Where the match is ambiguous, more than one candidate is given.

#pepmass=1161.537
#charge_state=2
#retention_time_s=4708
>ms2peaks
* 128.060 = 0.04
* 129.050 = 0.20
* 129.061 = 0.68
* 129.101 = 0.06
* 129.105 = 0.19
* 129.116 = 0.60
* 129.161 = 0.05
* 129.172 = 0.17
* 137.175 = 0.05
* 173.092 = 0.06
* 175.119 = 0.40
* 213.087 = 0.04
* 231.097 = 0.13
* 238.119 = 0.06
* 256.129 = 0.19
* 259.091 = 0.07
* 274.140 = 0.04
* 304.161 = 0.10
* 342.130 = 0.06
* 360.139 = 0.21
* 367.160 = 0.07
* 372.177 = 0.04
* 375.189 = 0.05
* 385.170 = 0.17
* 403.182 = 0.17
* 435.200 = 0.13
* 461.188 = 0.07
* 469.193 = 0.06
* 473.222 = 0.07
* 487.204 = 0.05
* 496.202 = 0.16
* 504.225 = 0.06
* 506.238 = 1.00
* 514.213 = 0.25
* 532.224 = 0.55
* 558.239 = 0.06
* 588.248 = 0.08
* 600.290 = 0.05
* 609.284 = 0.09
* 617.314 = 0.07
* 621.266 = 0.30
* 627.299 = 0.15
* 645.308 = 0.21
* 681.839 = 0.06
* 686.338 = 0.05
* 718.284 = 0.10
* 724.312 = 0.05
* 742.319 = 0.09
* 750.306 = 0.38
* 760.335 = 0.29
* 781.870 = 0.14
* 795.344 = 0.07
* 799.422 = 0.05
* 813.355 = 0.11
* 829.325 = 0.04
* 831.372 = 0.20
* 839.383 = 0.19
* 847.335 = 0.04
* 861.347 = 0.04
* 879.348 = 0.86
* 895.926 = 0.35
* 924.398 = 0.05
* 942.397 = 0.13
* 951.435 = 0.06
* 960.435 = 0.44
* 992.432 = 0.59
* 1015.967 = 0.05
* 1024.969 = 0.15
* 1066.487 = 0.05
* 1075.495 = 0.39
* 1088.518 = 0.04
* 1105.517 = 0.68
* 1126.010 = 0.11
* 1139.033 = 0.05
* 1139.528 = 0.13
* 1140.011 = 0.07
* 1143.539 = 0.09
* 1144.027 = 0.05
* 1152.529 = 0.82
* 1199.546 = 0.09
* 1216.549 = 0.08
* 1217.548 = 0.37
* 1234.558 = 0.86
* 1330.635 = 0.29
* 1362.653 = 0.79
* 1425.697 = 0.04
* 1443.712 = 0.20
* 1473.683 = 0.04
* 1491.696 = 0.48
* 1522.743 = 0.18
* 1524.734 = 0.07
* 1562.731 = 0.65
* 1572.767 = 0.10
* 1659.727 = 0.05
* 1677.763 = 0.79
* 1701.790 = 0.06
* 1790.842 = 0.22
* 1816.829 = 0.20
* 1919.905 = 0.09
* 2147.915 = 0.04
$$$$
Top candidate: ATTEEIDAEKELIEEDAMER
How sure: confident
Mods: none; Elemental formula: C95H156N24O41S; Calculated mass: 2321.0581 Da; Share of listed intensity explained: 78%; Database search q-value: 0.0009; Termini: one end was not made by the enzyme; Residues the ladder does not order: none
Peaks accounted for: [(173.09, "b2+"), (175.12, "y1+"), (213.09, "internal TE-H2O"), (231.10, "internal TE"), (256.13, "b3-H2O+"), (259.09, "internal EE"), (274.14, "b3+"), (304.16, "y2+"), (342.13, "internal TEE-H2O"), (360.14, "internal TEE"), (372.18, "internal EEI"), (375.19, "a4+"), (385.17, "b4-H2O+"), (403.18, "b4+"), (435.20, "y3+"), (461.19, "internal TTEE"), (473.22, "internal TEEI"), (487.20, "internal EEID"), (504.23, "a5+"), (506.24, "y4+"), (514.21, "b5-H2O+"), (532.22, "b5+"), (609.28, "b11++"), (617.31, "a6+"), (621.27, "y5+"), (627.30, "b6-H2O+"), (645.31, "b6+"), (742.32, "b7-H2O+"), (750.31, "y6+"), (760.34, "b7+"), (781.87, "y13++"), (813.36, "b8-H2O+"), (831.37, "b8+"), (839.38, "y14++"), (861.35, "y7-H2O+"), (879.35, "y7+"), (895.93, "y15++"), (942.40, "b9-H2O+"), (951.44, "y16-H2O++"), (992.43, "y8+"), (1015.97, "y17-H2O++"), (1024.97, "y17++"), (1066.49, "y18-H2O++"), (1075.50, "y18++"), (1088.52, "b10+"), (1105.52, "y9+"), (1126.01, "y19++"), (1152.53, "precursor-H2O++"), (1199.55, "b11-H2O+"), (1216.55, "y10-H2O+"), (1217.55, "b11+"), (1234.56, "y10+"), (1330.64, "b12+"), (1362.65, "y11+"), (1425.70, "b13-H2O+"), (1443.71, "b13+"), (1473.68, "y12-H2O+"), (1491.70, "y12+"), (1562.73, "y13+"), (1572.77, "b14+"), (1677.76, "y14+"), (1701.79, "b15+"), (1790.84, "y15+"), (1816.83, "b16+")]

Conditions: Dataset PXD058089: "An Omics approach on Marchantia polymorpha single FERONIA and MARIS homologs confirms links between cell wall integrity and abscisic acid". Sample organism: Marchantia polymorpha. Protease for the digest: trypsin. Spectra from Q Exactive Plus, fragmentation method HCD.